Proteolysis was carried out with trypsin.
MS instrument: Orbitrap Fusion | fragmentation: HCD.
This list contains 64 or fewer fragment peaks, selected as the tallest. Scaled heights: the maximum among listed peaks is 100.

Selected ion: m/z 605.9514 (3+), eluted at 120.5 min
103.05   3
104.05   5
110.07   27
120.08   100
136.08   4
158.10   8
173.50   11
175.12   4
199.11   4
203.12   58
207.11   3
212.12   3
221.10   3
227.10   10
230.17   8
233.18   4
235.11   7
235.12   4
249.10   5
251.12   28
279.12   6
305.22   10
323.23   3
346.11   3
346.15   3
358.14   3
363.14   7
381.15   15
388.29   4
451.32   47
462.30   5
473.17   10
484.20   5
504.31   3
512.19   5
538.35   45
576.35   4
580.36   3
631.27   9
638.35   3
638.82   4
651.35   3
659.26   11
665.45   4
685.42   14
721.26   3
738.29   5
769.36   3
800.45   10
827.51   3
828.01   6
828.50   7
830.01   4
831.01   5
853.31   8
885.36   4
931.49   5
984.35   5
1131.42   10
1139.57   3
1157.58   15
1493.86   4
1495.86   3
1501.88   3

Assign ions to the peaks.
451.32 -> y1, 538.35 -> y2, 685.42 -> y3, 800.45 -> y4, 931.49 -> y5, 1157.58 -> y7, 769.36 -> y10++, 279.12 -> b2, 659.26 -> b5, 885.36 -> b7, 1131.42 -> b9, 1139.57 -> y7-H2O, 638.82 -> y8-H2O++, 251.12 -> a2, 631.27 -> a5, 199.11 -> int PE-CO, 207.11 -> int FS-CO, 227.10 -> int PE, 235.11 -> int FS, 235.12 -> int HP, 358.14 -> int PEM, 381.15 -> int DQH, 473.17 -> int PEMD, 512.19 -> int MDQH, 104.05 -> imm M, 110.07 -> imm H, 120.08 -> imm F, 305.22 -> intact tag

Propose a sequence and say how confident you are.
FMDQHPEMDFSK[+304.2071]
Estimated probability: 99%

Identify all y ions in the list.
y1, y2, y3, y4, y5, y7 and y10.

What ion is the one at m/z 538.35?
m/z 538.35 is identified as y2, representing the last 2 residues (SK), charge 1+.

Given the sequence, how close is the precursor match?
The expected m/z is 605.9504, making the error +1.7 ppm.